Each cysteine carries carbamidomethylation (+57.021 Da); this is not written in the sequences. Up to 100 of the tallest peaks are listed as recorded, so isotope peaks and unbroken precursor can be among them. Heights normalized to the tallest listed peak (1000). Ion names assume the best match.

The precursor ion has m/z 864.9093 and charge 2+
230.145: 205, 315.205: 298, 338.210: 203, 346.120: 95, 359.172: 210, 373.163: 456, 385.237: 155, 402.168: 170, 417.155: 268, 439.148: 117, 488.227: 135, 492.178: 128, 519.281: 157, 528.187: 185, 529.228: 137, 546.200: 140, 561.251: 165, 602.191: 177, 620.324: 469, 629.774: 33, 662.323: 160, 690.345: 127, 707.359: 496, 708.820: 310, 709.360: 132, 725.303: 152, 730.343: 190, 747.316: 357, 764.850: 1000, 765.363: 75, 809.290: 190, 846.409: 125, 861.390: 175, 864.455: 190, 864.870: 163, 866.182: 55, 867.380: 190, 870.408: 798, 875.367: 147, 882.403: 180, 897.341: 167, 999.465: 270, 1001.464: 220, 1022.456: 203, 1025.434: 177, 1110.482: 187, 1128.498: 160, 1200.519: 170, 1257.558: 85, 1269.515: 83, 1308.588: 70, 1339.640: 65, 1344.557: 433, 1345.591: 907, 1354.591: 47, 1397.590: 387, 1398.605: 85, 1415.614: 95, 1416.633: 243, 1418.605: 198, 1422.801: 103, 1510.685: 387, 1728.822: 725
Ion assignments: 519.281 (y4), 620.324 (y5), 707.359 (y6), 870.408 (y7), 999.465 (y8), 1128.498 (y9), 1257.558 (y10), 1344.557 (y11), 1415.614 (y12), 764.850 (y13^2), 385.237 (b4), 1022.456 (b9), 373.163 (y3-18), 1110.482 (y9-18), 1397.590 (y12-18), 1510.685 (y13-18), 1398.605 (y12-18+i)
Potential peptides:
- SLIASEEEYSTKEDK, 99%
Formula: C73H117N17O31; Calculated mass: 1727.8101 Da; Precursor error: -3.5 ppm; Cleavages seen: 10 of 14; From protein: Isoform 2 of Tropomyosin beta chain (Tpm2, P58774-2); Location: 206-220; Taxon: Mus musculus; Neutral mass: 1727.804 Da; Order not shown by the fragments: S1-L2, K12-K15

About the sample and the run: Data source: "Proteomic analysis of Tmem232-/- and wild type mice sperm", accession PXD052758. The sample derives from Mus musculus. Conditions of this sample: material: sperm from caudal epididymis; time: 8 weeks old; multiplexed genotypes: Tmem232 knockout and wild type. The sample was digested using trypsin. Instrument: timsTOF Pro. Processing: isotope clusters collapsed and converted to charge 1; other peaks left as measured.